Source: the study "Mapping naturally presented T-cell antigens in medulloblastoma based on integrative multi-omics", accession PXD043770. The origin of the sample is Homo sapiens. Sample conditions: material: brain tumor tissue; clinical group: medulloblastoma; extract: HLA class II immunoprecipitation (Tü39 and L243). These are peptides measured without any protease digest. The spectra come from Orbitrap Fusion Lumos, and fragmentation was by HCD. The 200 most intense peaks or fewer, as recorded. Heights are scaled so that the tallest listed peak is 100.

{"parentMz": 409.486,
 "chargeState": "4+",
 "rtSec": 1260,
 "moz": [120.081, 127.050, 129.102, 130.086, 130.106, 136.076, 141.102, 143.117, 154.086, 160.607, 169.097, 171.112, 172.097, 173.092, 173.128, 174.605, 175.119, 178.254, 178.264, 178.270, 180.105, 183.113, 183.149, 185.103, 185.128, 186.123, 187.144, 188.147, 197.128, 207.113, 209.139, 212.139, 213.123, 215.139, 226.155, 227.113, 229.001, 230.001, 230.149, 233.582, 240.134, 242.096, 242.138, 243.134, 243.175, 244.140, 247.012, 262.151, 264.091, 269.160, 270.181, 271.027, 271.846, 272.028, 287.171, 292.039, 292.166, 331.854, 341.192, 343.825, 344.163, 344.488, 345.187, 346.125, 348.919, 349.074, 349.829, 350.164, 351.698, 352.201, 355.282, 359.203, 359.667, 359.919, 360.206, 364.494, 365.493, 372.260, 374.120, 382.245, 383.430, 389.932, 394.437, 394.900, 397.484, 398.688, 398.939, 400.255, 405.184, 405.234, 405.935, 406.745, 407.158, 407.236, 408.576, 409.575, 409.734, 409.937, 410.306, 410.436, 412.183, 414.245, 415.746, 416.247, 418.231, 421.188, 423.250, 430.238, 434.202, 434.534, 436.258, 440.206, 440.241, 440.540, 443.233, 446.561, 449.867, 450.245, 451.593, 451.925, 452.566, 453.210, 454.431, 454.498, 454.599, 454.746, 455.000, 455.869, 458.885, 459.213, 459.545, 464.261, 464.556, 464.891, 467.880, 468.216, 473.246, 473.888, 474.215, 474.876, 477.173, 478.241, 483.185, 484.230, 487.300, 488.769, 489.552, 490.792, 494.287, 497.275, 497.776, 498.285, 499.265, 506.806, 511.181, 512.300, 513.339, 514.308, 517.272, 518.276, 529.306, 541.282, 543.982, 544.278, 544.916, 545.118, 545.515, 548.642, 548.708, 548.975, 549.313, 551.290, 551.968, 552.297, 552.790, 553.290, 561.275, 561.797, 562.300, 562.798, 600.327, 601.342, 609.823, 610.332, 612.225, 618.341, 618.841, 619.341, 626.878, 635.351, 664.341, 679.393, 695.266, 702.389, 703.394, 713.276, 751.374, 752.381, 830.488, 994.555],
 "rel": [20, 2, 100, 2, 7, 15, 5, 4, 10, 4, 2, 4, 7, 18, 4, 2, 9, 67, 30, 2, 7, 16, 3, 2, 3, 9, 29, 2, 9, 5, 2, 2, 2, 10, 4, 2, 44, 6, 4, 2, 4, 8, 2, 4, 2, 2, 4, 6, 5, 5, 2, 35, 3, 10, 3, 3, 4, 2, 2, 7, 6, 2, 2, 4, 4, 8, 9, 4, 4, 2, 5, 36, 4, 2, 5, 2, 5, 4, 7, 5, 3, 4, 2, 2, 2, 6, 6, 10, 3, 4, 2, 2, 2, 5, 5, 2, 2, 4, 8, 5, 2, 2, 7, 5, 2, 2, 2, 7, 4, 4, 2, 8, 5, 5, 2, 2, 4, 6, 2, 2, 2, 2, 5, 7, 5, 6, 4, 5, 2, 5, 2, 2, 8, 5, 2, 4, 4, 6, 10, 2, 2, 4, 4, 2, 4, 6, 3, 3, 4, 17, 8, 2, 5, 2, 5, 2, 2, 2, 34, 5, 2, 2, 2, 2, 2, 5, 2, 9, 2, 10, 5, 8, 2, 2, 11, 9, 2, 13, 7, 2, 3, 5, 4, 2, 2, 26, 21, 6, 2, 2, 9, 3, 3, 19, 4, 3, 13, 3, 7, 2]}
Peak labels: [(175.119, "y1 +R"), (262.151, "y2 +S"), (359.203, "y3 +P"), (180.105, "y3^2"), (487.300, "y4 +K"), (601.342, "y5 +N"), (702.389, "y6 +T"), (351.698, "y6^2"), (830.488, "y7 +K"), (415.746, "y7^2"), (497.275, "y8^2 +Y"), (331.854, "y8^3"), (561.797, "y9^2 +E"), (618.341, "y10^2 +I"), (186.123, "b2 +GK"), (287.171, "b3 +T"), (400.255, "b4 +I"), (513.339, "b5 +I"), (244.140, "y2-18"), (341.192, "y3-18"), (292.166, "y5-18^2"), (407.236, "y7-17^2"), (488.769, "y8-17^2"), (552.790, "y9-18^2"), (609.823, "y10-17^2"), (169.097, "b2-17"), (269.160, "b3-18"), (382.245, "b4-18"), (372.260, "a4"), (136.076, "Y immonium"), (352.201, "y6^2 M+1"), (360.206, "y3 M+1"), (416.247, "y7^2 M+1"), (497.776, "y8^2 M+1"), (553.290, "y9-18^2 M+1"), (562.300, "y9^2 M+1"), (562.798, "y9^2 M+2"), (618.841, "y10^2 M+1"), (619.341, "y10^2 M+2"), (703.394, "y6 M+1")]
What it could be: {"GKTIIEYKTNKPSR": "99%"}
Mods: none | Elemental formula: C72H123N21O22 | Cleavages seen: 12 of 13 | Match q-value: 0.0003 | Protein match: Collagen alpha-2(I) chain (COL1A2, P08123) | Species: Homo sapiens | Observed mass: 1633.915 Da | Order not fixed by the main ion series: G1-K2